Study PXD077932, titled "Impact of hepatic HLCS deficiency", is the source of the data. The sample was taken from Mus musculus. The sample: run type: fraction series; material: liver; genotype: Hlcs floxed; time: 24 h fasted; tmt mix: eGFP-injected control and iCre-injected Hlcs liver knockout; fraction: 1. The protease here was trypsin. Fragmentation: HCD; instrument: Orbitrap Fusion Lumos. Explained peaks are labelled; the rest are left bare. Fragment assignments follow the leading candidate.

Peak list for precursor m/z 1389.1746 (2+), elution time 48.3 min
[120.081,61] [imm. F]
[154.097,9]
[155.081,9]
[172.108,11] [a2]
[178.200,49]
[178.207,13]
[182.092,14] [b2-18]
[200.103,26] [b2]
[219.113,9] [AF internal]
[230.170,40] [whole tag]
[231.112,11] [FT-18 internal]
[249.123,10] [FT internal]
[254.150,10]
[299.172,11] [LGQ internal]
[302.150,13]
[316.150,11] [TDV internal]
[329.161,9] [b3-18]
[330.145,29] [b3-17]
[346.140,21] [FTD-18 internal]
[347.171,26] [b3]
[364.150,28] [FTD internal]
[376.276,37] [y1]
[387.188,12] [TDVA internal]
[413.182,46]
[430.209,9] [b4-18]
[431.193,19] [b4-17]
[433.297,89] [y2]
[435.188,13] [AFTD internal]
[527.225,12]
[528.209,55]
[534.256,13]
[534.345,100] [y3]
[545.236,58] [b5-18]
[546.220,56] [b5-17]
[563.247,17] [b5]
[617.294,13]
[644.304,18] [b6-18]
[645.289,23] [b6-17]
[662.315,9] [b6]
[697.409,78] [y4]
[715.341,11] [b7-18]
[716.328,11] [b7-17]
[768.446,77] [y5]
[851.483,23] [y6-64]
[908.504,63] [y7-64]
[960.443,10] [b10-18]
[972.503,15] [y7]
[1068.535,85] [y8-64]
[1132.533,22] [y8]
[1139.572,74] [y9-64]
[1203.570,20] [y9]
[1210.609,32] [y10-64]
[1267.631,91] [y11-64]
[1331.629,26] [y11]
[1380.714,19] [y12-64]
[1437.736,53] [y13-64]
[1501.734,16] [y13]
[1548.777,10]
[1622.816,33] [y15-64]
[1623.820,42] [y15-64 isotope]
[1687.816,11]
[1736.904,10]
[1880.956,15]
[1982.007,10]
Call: QAFTDVATGSLGQGLGAAC(+57.02)GM(+15.99)AYTGK(+229.16) - very high
Modified residues: carbamidomethylation on C19, oxidation on M21 and a TMT 6/10/11-plex tag on K26; Elemental formula: C115[13C]4H190N31[15N]O40S2; Theoretical neutral mass: 2776.3363 Da; Error: -0.6 ppm; Explained intensity: 84%; Bond coverage: 14 of 25; Protein match: Transketolase (Tkt, P40142); Protein positions: 115-140; Taxon: Mus musculus; Residues the ladder does not order: Q1-A2, T4-D5, A7-Q13, G14-L15, G16-A17, G20-M21